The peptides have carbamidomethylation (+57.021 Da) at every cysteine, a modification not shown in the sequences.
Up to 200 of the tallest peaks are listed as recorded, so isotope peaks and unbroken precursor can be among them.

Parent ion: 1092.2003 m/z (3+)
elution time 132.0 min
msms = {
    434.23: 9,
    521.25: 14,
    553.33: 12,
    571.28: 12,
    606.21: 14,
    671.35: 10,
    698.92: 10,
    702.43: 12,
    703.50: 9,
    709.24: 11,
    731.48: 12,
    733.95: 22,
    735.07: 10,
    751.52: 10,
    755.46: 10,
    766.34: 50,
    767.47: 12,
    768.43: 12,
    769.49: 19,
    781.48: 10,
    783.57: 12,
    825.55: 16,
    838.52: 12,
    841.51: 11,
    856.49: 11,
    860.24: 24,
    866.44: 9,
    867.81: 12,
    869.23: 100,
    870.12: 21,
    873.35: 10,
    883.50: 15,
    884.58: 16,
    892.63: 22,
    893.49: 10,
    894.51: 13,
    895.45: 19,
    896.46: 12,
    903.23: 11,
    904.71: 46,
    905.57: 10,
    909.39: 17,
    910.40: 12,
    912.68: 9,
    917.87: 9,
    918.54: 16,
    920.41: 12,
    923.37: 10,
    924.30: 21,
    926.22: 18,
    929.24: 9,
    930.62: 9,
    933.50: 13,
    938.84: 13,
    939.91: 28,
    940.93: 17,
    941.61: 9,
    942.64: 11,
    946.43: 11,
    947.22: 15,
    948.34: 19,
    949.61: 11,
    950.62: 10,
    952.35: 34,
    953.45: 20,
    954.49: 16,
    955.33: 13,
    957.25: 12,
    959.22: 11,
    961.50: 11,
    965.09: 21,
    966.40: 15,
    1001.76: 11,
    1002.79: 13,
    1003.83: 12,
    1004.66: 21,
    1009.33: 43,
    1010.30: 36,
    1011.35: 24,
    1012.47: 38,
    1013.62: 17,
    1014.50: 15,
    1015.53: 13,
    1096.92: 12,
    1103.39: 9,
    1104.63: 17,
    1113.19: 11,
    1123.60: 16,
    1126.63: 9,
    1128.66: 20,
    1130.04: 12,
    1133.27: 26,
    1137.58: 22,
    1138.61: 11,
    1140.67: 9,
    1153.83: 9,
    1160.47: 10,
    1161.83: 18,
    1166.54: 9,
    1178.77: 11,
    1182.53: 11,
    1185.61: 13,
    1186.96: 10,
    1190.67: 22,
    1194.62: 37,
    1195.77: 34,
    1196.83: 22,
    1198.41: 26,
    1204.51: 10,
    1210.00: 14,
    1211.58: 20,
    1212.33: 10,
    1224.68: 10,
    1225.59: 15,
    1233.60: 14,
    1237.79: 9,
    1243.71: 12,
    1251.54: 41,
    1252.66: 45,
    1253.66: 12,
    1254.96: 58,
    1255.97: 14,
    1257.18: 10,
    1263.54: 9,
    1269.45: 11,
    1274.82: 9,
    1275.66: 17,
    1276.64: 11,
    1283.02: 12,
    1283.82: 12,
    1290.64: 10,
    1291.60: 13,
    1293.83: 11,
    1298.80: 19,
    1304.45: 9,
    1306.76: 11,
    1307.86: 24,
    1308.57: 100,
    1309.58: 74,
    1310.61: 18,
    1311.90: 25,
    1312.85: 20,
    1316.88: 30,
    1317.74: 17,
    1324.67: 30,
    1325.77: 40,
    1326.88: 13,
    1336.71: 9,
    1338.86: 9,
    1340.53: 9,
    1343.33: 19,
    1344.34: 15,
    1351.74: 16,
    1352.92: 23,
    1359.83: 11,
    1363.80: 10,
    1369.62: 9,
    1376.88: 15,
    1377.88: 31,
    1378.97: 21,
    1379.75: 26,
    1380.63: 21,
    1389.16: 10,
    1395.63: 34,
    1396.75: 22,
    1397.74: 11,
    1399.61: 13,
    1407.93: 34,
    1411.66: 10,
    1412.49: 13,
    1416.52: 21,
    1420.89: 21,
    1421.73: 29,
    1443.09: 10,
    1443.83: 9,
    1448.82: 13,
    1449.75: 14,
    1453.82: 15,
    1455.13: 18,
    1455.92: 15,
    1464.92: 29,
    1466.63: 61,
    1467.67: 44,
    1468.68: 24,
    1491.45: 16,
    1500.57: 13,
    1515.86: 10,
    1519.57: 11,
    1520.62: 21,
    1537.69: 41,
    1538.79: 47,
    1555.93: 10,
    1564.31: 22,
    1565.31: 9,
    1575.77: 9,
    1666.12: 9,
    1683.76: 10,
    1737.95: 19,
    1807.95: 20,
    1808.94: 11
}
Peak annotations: 434.23 y4, 521.25 y5 +S, 709.24 y7 +GM, 766.34 y8 +G, 952.35 y10 +GE, 1009.33 y11 +G, 1251.54 y15, 1308.57 y16 +G, 1466.63 y18 +SA, 1537.69 y19 +A, 939.91 y23 2+, 1252.66 y29 2+, 1316.88 y30 2+ +Q, 571.28 b5, 883.50 b8 +AQL, 1211.58 b11 +QEA, 1324.67 b12 +L, 1395.63 b13 +A, 1807.95 b18, 1012.47 b21 2+ +SAG, 1104.63 b24 2+ +GGA, 1133.27 b25 2+ +G, 1254.96 b28 2+ +GGE, 1420.89 b32 2+, 1564.31 b35 2+ +SAE, 866.44 b8-NH3, 1449.75 b14-NH3, 904.71 b18 2+ or y22 2+, 1194.62 y14 or b11-NH3, 767.47 y8 isotope, 953.45 y10 isotope, 1309.58 y16 isotope, 1396.75 b13 isotope, 1467.67 y18 isotope, 1538.79 y19 isotope, 1808.94 b18 isotope
Candidate peptides:
#1 VETLQAQLQEALAAAQAASAGGGAGGGEGGMSSAEK via the M+1 peak - 45%
#2 VETLQ(deam)AQLQEALAAAQAASAGGGAGGGEGGMSSAEK - 15%
#3 VETLQAQLQ(deam)EALAAAQAASAGGGAGGGEGGMSSAEK - 15%
#4 VETLQAQ(deam)LQEALAAAQAASAGGGAGGGEGGMSSAEK - 10%
From protein: Uncharacterized protein (Bd2687, Q6MJT1) | Residues: 139-174 | Species: Bdellovibrio bacteriovorus | Measured neutral mass: 3273.579 Da (M+1 peak)

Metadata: Sample details: organism: Bdellovibrio bacteriovorus; material: cells; extract: sucrose gradient top fraction (soluble cytosolic proteins); method: LTQ Orbitrap Velos, CID, 120 min stepped gradient. The proteins had been digested by trypsin. Fragmentation method: CID. Fragments were measured at unit resolution, so match them within 0.5 m/z.